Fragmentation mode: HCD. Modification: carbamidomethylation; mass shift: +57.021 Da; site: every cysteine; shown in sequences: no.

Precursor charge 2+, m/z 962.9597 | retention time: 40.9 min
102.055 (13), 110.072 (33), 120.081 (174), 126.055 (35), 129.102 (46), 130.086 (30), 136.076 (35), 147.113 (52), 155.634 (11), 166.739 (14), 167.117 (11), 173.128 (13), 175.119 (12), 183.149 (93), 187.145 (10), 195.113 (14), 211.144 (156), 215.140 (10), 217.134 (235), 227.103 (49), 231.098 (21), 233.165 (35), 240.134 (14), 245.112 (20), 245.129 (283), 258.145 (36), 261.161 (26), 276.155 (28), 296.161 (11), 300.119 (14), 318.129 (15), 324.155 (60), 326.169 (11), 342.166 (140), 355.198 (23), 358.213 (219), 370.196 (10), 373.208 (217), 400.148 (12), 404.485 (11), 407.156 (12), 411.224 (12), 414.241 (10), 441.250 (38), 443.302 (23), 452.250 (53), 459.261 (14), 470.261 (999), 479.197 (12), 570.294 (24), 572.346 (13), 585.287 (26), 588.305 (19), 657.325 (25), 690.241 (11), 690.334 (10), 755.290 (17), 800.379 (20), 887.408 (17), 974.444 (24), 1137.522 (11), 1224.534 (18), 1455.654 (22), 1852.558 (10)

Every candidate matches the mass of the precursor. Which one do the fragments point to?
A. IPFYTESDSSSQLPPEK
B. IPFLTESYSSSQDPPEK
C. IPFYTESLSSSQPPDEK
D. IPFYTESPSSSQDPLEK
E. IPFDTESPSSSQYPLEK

Best fit: B
A count of matched b and y ions gives 7 for A, 13 for B, 8 for C, 4 for D and 6 for E.

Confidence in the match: 0.95
Fragment annotation: 147.113 (y_1) | 276.155 (y_2) | 373.208 (y_3) | 470.261 (y_4) | 585.287 (y_5) | 800.379 (y_7) | 887.408 (y_8) | 974.444 (y_9) | 1224.534 (y_11) | 211.144 (b_2) | 358.213 (b_3) | 572.346 (b_5) | 1455.654 (b_13) | 129.102 (y_1-H2O) | 130.086 (y_1-NH3) | 258.145 (y_2-H2O) | 355.198 (y_3-H2O) | 452.250 (y_4-H2O) | 183.149 (a_2) | 167.117 (int. PP-CO) | 187.145 (int. LT-CO) | 195.113 (int. PP) | 215.140 (int. LT) | 217.134 (int. PF-CO) | 227.103 (int. PE) | 231.098 (int. TE) | 233.165 (int. FL-CO) | 245.129 (int. PF) | 261.161 (int. FL) | 300.119 (int. TES-H2O) | 318.129 (int. TES) | 324.155 (int. PPE) | 459.261 (int. PFLT) | 588.305 (int. PFLTE) | 102.055 (immonium E) | 120.081 (immonium F) | 136.076 (immonium Y)